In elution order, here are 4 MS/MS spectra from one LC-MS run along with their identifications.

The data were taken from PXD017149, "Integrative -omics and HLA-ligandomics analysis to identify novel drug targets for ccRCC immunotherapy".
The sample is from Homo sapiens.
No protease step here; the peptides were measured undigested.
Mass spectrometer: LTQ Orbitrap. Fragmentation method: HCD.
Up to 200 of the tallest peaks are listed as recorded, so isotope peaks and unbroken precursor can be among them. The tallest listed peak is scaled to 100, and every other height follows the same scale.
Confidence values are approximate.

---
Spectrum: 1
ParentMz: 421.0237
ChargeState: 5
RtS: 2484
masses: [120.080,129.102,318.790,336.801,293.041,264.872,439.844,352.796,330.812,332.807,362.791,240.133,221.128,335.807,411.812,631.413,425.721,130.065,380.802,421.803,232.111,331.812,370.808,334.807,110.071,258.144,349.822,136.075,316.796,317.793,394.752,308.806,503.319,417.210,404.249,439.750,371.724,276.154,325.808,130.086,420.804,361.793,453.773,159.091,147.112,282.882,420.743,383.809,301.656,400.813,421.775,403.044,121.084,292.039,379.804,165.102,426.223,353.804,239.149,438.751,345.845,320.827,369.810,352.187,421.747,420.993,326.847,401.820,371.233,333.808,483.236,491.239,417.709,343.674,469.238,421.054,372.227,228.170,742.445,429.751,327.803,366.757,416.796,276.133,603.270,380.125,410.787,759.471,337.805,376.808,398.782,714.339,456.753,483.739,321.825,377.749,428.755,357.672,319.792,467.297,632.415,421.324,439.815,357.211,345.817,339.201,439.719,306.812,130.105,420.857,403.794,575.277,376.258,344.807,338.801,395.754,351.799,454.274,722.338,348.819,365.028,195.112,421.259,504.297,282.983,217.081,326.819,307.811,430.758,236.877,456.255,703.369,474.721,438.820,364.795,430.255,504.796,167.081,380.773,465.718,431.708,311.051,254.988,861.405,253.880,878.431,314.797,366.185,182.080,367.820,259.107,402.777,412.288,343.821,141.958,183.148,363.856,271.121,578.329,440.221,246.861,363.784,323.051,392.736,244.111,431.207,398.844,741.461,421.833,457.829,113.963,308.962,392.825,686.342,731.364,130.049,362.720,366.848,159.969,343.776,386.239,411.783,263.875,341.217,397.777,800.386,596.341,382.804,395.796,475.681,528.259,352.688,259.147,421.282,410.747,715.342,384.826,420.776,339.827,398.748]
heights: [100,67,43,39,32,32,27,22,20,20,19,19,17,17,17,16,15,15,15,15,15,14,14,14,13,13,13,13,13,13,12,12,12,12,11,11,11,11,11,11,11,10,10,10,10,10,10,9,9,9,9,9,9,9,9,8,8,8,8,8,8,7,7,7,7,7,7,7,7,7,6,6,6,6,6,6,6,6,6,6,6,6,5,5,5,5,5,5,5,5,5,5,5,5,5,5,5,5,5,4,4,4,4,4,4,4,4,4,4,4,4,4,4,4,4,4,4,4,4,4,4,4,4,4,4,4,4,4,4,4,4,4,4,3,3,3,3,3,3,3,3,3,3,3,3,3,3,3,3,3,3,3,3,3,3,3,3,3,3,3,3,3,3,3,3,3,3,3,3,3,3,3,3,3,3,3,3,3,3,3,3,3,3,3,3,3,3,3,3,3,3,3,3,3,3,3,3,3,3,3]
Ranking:
- KMREWFSETFQKVKEK (99%)
Formula: C96H149N25O26S; Intensity explained: 26%; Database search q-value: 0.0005; Source protein: Apolipoprotein C-I (APOC1, P02654); Residues: 63-78; Precursor neutral mass: 2100.082 Da; Order not shown by the fragments: K1-W5
What each peak is: 147.112: y1, 276.154: y2, 404.249: y3, 503.319: y4, 631.413: y5, 759.471: y6, 453.773: y7++, 504.297: y8++, 731.364: b5, 366.185: b5++, 878.431: b6, 439.719: b6++, 483.236: b7++, 129.102: y1-H2O, 130.086: y1-NH3, 258.144: y2-H2O, 386.239: y3-H2O, 741.461: y6-H2O, 742.445: y6-NH3, 371.233: y6-H2O++, 371.724: y6-NH3++, 528.259: b4-NH3, 714.339: b5-NH3, 357.672: b5-NH3++, 861.405: b6-NH3, 431.207: b6-NH3++, 474.721: b7-NH3++, 703.369: a5, 339.201: internal VKE-H2O, 357.211: internal VKE, 603.270: internal MREW, 120.080: immonium F, 159.091: immonium W, 121.084: immonium F iso1, 259.147: y2-H2O iso1, 372.227: y6-NH3++ iso1, 454.274: y7++ iso1, 483.739: b7++ iso1, 504.796: y8++ iso1, 632.415: y5 iso1, 715.342: b5-NH3 iso1

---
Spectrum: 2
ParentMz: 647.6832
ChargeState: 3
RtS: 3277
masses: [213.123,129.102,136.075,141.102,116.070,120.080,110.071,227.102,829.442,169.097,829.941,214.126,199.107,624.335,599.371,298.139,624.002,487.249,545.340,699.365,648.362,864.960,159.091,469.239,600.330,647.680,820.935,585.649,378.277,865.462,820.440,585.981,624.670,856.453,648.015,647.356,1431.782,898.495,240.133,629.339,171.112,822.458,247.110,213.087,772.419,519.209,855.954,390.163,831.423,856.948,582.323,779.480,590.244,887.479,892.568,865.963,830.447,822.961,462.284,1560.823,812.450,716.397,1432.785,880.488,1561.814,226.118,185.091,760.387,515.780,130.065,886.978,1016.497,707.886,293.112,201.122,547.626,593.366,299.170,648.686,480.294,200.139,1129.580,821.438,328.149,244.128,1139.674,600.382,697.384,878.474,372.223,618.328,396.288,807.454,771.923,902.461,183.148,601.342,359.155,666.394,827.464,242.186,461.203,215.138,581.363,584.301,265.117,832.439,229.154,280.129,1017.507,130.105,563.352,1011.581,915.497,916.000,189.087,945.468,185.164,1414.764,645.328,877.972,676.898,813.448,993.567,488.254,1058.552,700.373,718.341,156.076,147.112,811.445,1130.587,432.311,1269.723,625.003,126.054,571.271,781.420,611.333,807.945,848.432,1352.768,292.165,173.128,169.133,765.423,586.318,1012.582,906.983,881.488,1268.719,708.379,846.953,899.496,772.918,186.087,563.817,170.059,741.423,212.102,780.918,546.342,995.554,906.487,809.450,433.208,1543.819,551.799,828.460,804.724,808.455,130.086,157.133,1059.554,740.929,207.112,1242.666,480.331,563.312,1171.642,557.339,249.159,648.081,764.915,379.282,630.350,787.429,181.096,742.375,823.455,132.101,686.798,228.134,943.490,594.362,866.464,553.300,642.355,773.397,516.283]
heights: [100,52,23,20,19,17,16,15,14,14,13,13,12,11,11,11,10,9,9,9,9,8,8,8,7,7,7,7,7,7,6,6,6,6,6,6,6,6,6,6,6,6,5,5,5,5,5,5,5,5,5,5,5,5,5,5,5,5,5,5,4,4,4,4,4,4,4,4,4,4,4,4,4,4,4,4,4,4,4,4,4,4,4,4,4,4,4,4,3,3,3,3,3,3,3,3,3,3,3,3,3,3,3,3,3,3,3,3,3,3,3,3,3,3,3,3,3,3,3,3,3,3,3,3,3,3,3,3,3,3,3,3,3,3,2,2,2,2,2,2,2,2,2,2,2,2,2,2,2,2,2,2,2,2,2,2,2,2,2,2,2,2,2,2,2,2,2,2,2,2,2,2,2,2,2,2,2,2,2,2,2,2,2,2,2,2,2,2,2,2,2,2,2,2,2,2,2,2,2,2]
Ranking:
- APEYEKIANILKDKDPP (99%)
Formula: C88H141N21O28; Intensity explained: 40%; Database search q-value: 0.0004; Source protein: Protein disulfide-isomerase A4 (PDIA4, P13667); Residues: 98-114; Precursor neutral mass: 1940.028 Da; Order not shown by the fragments: D13-K14
What each peak is: 116.070: y1, 213.123: y2, 328.149: y3, 571.271: y5, 699.365: y6, 812.450: y7, 822.458: y14++, 886.978: y15++, 624.002: y16+++, 169.097: b2, 298.139: b3, 461.203: b4, 590.244: b5, 718.341: b6, 831.423: b7, 902.461: b8, 1016.497: b9, 1129.580: b10, 1242.666: b11, 807.454: b14++, 864.960: b15++, 877.972: y15-H2O++, 280.129: b3-H2O, 855.954: b15-H2O++, 856.453: b15-NH3++, 141.102: a2, 433.208: a4, 647.680: precursor+++, 299.170: internal IAN, 359.155: internal DKD, 372.223: internal KDK, 390.163: internal PEY, 487.249: internal KDKD, 519.209: internal PEYE, 760.387: internal PEYEKI, 136.075: immonium Y, 214.126: y2 iso1, 488.254: internal KDKD iso1, 624.335: y16+++ iso1, 624.670: y16+++ iso2, 625.003: y16+++ iso3, 648.015: precursor+++ iso1, 700.373: y6 iso1, 813.448: y7 iso1, 822.961: y14++ iso1, 856.948: b15-NH3++ iso1, 865.462: b15++ iso1, 865.963: b15++ iso2, 866.464: b15++ iso3, 878.474: y15-H2O++ iso1, 887.479: y15++ iso1, 1017.507: b9 iso1, 1130.587: b10 iso1

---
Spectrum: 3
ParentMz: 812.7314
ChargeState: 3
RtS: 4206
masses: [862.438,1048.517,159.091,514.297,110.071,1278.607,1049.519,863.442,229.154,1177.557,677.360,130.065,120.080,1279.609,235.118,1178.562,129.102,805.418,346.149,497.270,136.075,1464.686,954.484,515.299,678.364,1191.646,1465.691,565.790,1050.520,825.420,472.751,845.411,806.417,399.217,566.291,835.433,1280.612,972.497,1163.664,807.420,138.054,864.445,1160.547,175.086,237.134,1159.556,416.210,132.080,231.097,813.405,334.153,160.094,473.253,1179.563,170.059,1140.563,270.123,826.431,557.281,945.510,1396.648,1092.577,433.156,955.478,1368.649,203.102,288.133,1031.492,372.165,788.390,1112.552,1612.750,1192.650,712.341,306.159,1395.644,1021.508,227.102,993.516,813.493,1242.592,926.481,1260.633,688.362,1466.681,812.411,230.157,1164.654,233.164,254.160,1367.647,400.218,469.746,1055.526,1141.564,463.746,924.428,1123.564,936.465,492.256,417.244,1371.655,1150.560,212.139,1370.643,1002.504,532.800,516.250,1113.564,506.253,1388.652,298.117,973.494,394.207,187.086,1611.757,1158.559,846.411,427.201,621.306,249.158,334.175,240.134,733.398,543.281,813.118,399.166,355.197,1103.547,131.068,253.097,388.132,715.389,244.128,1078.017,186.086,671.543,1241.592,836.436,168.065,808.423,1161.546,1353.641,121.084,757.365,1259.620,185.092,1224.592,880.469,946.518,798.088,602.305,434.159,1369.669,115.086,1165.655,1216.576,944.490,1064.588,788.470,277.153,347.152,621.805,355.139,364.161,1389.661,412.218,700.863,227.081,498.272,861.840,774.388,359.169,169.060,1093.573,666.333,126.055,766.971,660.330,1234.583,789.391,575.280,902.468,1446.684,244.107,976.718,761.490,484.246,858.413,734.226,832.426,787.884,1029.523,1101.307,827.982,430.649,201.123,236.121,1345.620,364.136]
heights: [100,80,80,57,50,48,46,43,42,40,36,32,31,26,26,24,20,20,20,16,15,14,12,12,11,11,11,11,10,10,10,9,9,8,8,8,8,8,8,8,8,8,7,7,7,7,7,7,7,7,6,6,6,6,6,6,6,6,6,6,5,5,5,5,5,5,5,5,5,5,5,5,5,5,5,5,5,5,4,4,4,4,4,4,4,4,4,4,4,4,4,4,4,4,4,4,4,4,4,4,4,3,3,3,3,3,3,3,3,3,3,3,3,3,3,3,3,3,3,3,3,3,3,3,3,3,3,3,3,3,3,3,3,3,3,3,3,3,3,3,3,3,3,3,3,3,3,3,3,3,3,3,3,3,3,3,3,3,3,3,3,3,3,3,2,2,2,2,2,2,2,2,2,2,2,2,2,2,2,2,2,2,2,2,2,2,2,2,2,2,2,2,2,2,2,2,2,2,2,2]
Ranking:
- HPEKGYLFWTEWGQYPRIE (99%)
Formula: C117H158N28O30; Intensity explained: 67%; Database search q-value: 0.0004; Source protein: Prolow-density lipoprotein receptor-related protein 1 (LRP1, Q07954); Residues: 2016-2034; Precursor neutral mass: 2435.172 Da; Order not shown by the fragments: H1-P2, G5-Y6, R17-E19
What each peak is: 417.244: y3, 514.297: y4, 677.360: y5, 805.418: y6, 862.438: y7, 1048.517: y8, 1177.557: y9, 1278.607: y10, 1464.686: y11, 1611.757: y12, 235.118: b2, 364.161: b3, 492.256: b4, 712.341: b6, 825.420: b7, 972.497: b8, 1158.559: b9, 1259.620: b10, 1388.652: b11, 497.270: y4-NH3, 660.330: y5-NH3, 788.390: y6-NH3, 394.207: y6-H2O++, 845.411: y7-NH3, 1031.492: y8-NH3, 516.250: y8-NH3++, 1159.556: y9-H2O, 1446.684: y11-H2O, 346.149: b3-H2O, 954.484: b8-H2O, 1140.563: b9-H2O, 1242.592: b10-NH3, 621.306: b10-H2O++, 1370.643: b11-H2O, 944.490: a8, 186.086: internal GQ, 203.102: internal TE-CO, 227.102: internal PE, 231.097: internal TE, 244.107: internal WG, 249.158: internal YL-CO, 254.160: internal PR, 270.123: internal WT-H2O, 277.153: internal YL, 288.133: internal WT, 306.159: internal FW-CO, 334.153: internal FW, 334.175: internal GYL, 355.197: internal PEK, 372.165: internal WGQ, 412.218: internal PEKG, 575.280: internal PEKGY, 688.362: internal PEKGYL, 110.071: immonium H, 120.080: immonium F, 136.075: immonium Y, 159.091: immonium W, 121.084: immonium F iso1, 160.094: immonium W iso1, 236.121: b2 iso1, 347.152: b3-H2O iso1, 498.272: y4-NH3 iso1, 515.299: y4 iso1, 621.805: b10-H2O++ iso1, 678.364: y5 iso1, 789.391: y6-NH3 iso1, 806.417: y6 iso1, 807.420: y6 iso2, 808.423: y6 iso3, 826.431: b7 iso1, 846.411: y7-NH3 iso1, 863.442: y7 iso1, 864.445: y7 iso2, 973.494: b8 iso1, 1049.519: y8 iso1, 1050.520: y8 iso2, 1141.564: b9-H2O iso1, 1178.562: y9 iso1, 1179.563: y9 iso2, 1279.609: y10 iso1, 1280.612: y10 iso2, 1371.655: b11-H2O iso1, 1389.661: b11 iso1, 1465.691: y11 iso1, 1612.750: y12 iso1

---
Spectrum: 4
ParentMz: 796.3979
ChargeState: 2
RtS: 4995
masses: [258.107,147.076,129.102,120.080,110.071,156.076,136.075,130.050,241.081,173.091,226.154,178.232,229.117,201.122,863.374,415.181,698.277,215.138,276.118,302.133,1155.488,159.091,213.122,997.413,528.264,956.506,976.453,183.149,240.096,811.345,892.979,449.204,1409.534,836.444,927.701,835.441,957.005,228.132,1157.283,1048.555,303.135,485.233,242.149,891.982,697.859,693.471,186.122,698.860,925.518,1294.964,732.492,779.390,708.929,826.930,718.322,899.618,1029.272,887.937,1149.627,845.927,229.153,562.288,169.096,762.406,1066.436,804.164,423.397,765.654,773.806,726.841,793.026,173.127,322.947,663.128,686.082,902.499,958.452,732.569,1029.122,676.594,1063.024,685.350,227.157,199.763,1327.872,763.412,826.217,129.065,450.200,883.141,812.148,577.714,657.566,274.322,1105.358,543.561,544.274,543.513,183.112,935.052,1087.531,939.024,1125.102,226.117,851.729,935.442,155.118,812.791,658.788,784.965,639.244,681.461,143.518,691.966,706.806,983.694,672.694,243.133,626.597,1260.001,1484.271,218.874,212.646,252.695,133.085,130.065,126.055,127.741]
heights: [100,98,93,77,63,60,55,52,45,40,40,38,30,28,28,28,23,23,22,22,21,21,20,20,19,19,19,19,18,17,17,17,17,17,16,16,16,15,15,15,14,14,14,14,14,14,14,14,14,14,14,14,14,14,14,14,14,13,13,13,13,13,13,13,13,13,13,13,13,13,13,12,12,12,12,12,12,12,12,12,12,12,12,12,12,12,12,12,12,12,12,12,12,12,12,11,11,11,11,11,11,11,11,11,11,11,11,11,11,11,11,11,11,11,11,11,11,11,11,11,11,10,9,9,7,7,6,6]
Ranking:
- TAEFLGEDLLQVEQ (99%)
Formula: C70H110N16O26; Intensity explained: 24%; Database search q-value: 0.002; Source protein: SH3 domain-binding protein 1 (SH3BP1, Q9Y3L3); Residues: 24-37; Precursor neutral mass: 1590.781 Da; Order not shown by the fragments: T1-A2, G6-D8, L10-V12
What each peak is: 147.076: y1, 276.118: y2, 173.091: b2, 302.133: b3, 449.204: b4, 562.288: b5, 863.374: b8, 976.453: b9, 129.065: y1-H2O, 130.050: y1-NH3, 258.107: y2-H2O, 485.233: y4-H2O, 544.274: b5-H2O, 958.452: b9-H2O, 415.181: internal LGED, 120.080: immonium F